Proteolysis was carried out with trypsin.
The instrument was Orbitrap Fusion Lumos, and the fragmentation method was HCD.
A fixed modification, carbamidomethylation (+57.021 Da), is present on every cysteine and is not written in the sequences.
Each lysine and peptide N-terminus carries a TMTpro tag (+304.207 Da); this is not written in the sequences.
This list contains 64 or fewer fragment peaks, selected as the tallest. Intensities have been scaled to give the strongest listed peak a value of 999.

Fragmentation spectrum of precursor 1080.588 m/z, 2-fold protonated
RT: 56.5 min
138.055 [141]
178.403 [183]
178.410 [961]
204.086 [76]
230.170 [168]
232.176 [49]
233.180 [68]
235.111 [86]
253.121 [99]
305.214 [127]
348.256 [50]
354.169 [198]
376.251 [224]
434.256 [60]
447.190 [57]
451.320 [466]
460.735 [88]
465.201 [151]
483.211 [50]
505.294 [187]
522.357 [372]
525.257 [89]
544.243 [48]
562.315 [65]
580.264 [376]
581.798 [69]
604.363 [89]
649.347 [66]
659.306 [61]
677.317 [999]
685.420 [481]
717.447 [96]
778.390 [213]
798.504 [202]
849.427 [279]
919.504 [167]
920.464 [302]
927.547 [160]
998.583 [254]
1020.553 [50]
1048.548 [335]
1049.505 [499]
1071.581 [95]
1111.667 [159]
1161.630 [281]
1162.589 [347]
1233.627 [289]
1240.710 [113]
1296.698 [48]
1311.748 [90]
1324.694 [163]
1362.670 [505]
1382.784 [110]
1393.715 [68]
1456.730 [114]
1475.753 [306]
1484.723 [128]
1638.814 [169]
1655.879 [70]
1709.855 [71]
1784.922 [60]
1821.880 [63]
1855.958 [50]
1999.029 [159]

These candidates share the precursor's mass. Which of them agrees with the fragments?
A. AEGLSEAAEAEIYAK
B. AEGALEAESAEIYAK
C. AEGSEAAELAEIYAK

C fits best. b and y ions with a match: 17 for A, 17 for B and 26 for C.

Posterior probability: 0.99
Ion assignments:
mz,ion
305.214,cleaved tag
348.256,a1
376.251,b1
451.320,y1
505.294,b2
522.357,y2
562.315,b3
649.347,b4
685.420,y3
778.390,b5
798.504,y4
849.427,b6
920.464,b7
927.547,y5
998.583,y6
1049.505,b8
1071.581,precursor-18^2
1111.667,y7
1162.589,b9
1233.627,b10
1240.710,y8
1311.748,y9
1362.670,b11
1382.784,y10
1475.753,b12
1638.814,b13
1655.879,y13
1709.855,b14
1784.922,y14